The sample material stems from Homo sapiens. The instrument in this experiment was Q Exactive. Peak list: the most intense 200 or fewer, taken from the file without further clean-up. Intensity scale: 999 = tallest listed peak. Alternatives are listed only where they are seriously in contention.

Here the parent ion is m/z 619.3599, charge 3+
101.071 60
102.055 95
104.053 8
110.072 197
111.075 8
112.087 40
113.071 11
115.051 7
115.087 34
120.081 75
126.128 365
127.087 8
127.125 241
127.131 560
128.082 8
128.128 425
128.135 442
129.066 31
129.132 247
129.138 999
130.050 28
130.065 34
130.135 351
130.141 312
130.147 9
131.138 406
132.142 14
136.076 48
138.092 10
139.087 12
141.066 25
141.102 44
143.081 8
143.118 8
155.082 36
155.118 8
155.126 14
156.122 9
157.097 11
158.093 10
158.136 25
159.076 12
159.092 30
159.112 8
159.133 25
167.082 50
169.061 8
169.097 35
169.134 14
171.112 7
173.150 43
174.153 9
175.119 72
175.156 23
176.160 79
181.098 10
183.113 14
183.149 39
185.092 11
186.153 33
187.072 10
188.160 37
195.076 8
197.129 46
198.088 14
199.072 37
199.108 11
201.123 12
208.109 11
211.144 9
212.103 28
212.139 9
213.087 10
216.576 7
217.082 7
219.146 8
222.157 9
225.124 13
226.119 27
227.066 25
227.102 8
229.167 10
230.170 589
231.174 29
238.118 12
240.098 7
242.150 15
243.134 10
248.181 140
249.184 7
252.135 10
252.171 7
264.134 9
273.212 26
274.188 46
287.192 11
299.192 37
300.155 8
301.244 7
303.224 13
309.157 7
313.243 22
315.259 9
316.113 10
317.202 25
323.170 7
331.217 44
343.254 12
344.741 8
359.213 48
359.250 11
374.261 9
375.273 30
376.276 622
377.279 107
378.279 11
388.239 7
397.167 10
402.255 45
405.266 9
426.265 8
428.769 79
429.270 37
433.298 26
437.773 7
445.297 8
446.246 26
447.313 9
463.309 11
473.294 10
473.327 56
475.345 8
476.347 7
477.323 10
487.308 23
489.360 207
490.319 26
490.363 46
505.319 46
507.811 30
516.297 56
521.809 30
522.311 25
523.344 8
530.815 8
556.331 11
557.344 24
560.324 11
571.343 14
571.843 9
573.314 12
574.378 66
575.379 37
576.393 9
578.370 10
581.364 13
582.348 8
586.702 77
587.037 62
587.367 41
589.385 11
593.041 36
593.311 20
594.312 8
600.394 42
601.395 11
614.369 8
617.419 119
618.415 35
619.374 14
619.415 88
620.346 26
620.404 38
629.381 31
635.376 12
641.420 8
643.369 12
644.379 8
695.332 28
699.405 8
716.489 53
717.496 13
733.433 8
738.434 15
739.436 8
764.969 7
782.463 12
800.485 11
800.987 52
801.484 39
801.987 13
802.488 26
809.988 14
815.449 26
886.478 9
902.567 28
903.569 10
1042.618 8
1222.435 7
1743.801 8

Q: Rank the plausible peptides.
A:
1. (tmt)-EK(tmt)GT(ph)WVQLK(tmt)	confident

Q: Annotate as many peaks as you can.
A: {"101.07": "immonium Q", "102.06": "immonium E", "126.13": "tag reporter", "127.13": "tag reporter", "127.13": "tag reporter", "128.13": "tag reporter", "128.14": "tag reporter", "129.13": "tag reporter", "129.14": "tag reporter", "130.14": "tag reporter", "130.14": "tag reporter", "130.15": "tag reporter", "131.14": "tag reporter", "132.14": "tag reporter iso1", "159.09": "immonium W", "230.17": "cleaved tag", "231.17": "cleaved tag iso1", "331.22": "a1", "359.21": "b1", "359.25": "y1-NH3", "376.28": "y1", "377.28": "y1 iso1", "378.28": "y1 iso2", "428.77": "b4-H3PO4^2", "429.27": "b4-H3PO4^2 iso1", "489.36": "y2", "490.36": "y2 iso1", "521.81": "b5-H3PO4^2", "522.31": "b5-H3PO4^2 iso1", "571.34": "b6-H3PO4^2", "571.84": "b6-H3PO4^2 iso1", "586.70": "precursor-H3PO4^3", "587.04": "precursor-H3PO4^3 iso1", "587.37": "precursor-H3PO4^3 iso2", "600.39": "y3-NH3", "601.40": "y3-NH3 iso1", "617.42": "y3", "618.42": "y3 iso1", "635.38": "b7-H3PO4^2", "902.57": "y5", "903.57": "y5 iso1", "1042.62": "b5-H3PO4"}

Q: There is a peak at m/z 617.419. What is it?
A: m/z: 617.419 | Ion: y3 | Description: the last 3 residues (QLK), charge 1+